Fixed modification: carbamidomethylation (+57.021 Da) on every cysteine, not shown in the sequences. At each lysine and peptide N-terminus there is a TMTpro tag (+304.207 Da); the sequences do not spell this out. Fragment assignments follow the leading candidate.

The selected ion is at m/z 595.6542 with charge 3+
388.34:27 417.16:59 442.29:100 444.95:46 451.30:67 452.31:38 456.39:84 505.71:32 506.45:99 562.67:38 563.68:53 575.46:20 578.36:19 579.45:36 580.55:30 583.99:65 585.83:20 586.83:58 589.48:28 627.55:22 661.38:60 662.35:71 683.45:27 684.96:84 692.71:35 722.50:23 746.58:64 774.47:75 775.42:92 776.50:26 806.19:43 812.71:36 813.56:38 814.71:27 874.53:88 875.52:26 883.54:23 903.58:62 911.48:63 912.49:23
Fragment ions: 417.16 = y3; 456.39 = y7^2; 505.71 = y8^2; 506.45 = b8^2; 562.67 = y9^2 or b9^2; 627.55 = b10^2; 661.38 = y5; 662.35 = b5; 683.45 = y13^2; 684.96 = b11^2; 774.47 = y6; 775.42 = b6; 776.50 = b6 M+1; 806.19 = b13^2; 874.53 = b7; 875.52 = b7 M+1; 911.48 = y7; 912.49 = y7 M+1
Likeliest peptide: DGAGGLVHLEDLER
How sure: 99%
Formula: C70[13C]7H126N20[15N]2O26 | Explained intensity: 53% | Bond coverage: 9 of 13 | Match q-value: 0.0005 | Precursor neutral mass: 1783.941 Da

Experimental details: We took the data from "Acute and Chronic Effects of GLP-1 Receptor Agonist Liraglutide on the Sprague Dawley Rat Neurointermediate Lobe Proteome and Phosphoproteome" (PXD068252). The origin of the sample is Rattus norvegicus. The sample: material: neurointermediate lobe of pituitary; strain: Sprague Dawley; fraction: 12. The proteins underwent trypsin digestion. Spectra from Orbitrap Fusion Lumos, fragmentation method CID. Fragment m/z values are accurate only to about 0.5.